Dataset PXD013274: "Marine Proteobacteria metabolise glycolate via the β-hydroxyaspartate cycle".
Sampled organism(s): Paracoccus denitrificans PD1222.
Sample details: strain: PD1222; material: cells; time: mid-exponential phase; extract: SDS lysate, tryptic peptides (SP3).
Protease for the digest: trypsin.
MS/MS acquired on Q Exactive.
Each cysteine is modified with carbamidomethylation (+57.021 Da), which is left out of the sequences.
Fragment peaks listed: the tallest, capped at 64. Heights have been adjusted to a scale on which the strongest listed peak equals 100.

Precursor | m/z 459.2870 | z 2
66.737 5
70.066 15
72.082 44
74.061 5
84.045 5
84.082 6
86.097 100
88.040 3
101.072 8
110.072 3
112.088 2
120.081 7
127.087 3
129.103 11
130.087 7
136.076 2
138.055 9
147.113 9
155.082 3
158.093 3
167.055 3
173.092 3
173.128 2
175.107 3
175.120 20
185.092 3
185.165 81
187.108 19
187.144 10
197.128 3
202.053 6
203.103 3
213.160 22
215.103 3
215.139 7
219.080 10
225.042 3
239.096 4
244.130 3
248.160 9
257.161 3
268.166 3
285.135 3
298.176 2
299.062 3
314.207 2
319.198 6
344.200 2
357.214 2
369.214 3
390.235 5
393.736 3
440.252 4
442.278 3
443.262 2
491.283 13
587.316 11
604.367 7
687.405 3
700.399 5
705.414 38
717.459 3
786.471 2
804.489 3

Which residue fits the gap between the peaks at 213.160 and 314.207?
The spacing comes out at 101.047. That corresponds to threonine (T), residue mass 101.048.

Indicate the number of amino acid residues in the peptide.
It contains 9 residues.

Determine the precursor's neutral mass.
Multiplying (m/z − 1.00728) by 2 gives a neutral mass of 916.559 Da.

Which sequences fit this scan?
LVTLTAATK, 0.99

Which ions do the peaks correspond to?
y1 +K	147.113
y2 +T	248.160
y3 +A	319.198
y4 +A	390.235
y5 +T	491.283
y6 +L	604.367
y7 +T	705.414
y8 +V	804.489
b2 +LV	213.160
b3 +T	314.207
y1-18	129.103
y1-17	130.087
y4-17^2	187.108
y7-18	687.405
y8-18	786.471
y8-18^2	393.736
a2	185.165
internal TA-18	155.082
internal TA	173.092
internal TL-28	187.144
internal TL-18	197.128
internal TL	215.139
internal TAA	244.130
internal LTAA	357.214
immonium V	72.082
immonium T	74.061
immonium K-17	84.082
immonium L/I	86.097

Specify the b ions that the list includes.
b2 and b3.

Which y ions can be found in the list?
y1, y2, y3, y4, y5, y6, y7 and y8.

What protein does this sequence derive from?
cysteine-S-conjugate beta-lyase (Pden_0648, A1AZR6), residues 231 to 239.